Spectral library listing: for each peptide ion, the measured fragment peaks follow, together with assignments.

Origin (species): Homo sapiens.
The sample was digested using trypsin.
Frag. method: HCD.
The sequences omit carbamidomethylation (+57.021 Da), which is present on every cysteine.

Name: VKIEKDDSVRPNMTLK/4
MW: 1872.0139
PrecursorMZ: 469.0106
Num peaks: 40
120.0807 13
129.1021 100 y1-H2O
130.0861 19 y1-NH3
145.0971 11
147.1127 33 y1
175.1188 11
212.1026 4
215.1389 7
230.1499 4
240.1340 4
248.1604 13
260.1967 4 y2
313.6712 3
362.7122 4
363.2139 6
365.1859 3
383.2294 2
396.2258 3
411.2389 9
411.7400 39
460.2124 10
516.2883 9
523.2952 6 y9 2+
549.2902 7 y14 3+
591.3245 15
591.9888 8 y15 3+
622.2970 17
626.3348 6
638.3224 6 y11 2+
662.3972 11
666.3454 7
690.3928 22
702.3679 11 y12 2+
724.4169 14
725.4197 30
765.4504 12
766.8890 13 y13 2+
791.4395 12
823.4293 3 y14 2+
836.4876 3
Posterior probability: 99%

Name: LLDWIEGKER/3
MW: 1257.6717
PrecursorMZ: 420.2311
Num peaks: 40
129.1021 39
136.0755 33
159.0915 55 W immonium
175.1187 26 y1
193.0969 31
199.1803 65 a2
227.1752 12 b2
229.1371 16
272.1752 17
274.1183 56 internal DW-CO
278.1146 24
284.1023 12
302.1133 54 internal DW
315.2025 20
338.6597 11
347.6643 39
360.1626 30
368.1614 13
415.1973 14 internal LDW
450.7323 7 y7-NH3 2+
459.2454 18 y7 2+
489.2779 52 y4
516.7582 24 y8 2+
545.7847 10
573.3005 12 y9 2+
584.3756 11
600.3096 10 y5-H2O
601.2956 5 y5-NH3
618.3199 100 y5
643.3989 10
698.2808 7
714.3753 2 y6-NH3
715.4307 3
726.3556 3
731.4036 82 y6
813.5001 5
917.4836 12 y7
942.5374 3
1032.5111 9 y8
1069.5481 2
Posterior probability: 99%

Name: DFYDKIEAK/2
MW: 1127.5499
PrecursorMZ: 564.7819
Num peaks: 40
110.0712 43
120.0806 42 F immonium
129.1021 100 y1-H2O
136.0756 65 Y immonium
147.1127 28 y1
175.1188 31
203.1210 24
218.1496 13 y2
223.1080 9
235.1075 45 a2
242.1499 10
267.1162 10
312.1242 22
326.1216 38
327.1294 6
338.1819 22
361.6404 25
418.1796 6
433.7339 8 y7 2+
460.2770 5 y4
546.2975 8
582.9490 7
588.3716 6 y5
654.3129 14
654.6496 6
659.3834 8
703.3978 15 y6
708.6681 18
709.0020 14
745.4194 27
774.4085 8
798.4051 11
822.4467 7
858.5040 27
866.4638 20 y7
887.4956 12
970.4491 6
971.5866 20
1042.6254 16
1098.5045 7
Posterior probability: 99%